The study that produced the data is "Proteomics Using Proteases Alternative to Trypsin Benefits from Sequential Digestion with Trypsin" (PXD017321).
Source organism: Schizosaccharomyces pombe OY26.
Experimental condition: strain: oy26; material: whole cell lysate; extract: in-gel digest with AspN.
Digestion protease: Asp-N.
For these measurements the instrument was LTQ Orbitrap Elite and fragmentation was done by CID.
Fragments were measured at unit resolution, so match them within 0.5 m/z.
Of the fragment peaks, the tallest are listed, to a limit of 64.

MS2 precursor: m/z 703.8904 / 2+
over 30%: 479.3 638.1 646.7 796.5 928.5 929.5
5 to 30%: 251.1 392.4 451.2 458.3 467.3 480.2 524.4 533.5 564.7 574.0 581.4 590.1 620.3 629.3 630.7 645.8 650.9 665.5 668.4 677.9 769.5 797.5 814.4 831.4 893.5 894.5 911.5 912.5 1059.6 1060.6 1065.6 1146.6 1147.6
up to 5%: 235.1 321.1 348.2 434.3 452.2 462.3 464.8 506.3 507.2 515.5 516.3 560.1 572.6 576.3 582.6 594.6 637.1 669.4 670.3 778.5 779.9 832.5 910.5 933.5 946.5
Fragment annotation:
348.2 y3
451.2 a4
479.3 b4
480.2 b4 iso1
524.4 y10-H2O++
533.5 y10++
576.3 b5
590.1 y11++
629.3 y6-NH3
638.1 b12++
646.7 y12++
831.4 y8
910.5 y9-H2O
911.5 y9-NH3
912.5 y9-NH3 iso1
928.5 y9
929.5 y9 iso1
946.5 b9
1059.6 b10
1060.6 b10 iso1
1065.6 y10
1146.6 b11
1147.6 b11 iso1
Candidate: DILHPGKANISKN
Estimated probability: 0.85
Other contenders: DILHPGKANLSKN - 0.15
The I/L forms fit the peaks equally well.
Molecular formula: C61H103N19O19
Calculated monoisotopic mass: 1405.7678 Da
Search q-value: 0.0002
Neutral mass: 1405.766 Da
Residues the ladder does not order: G6-N9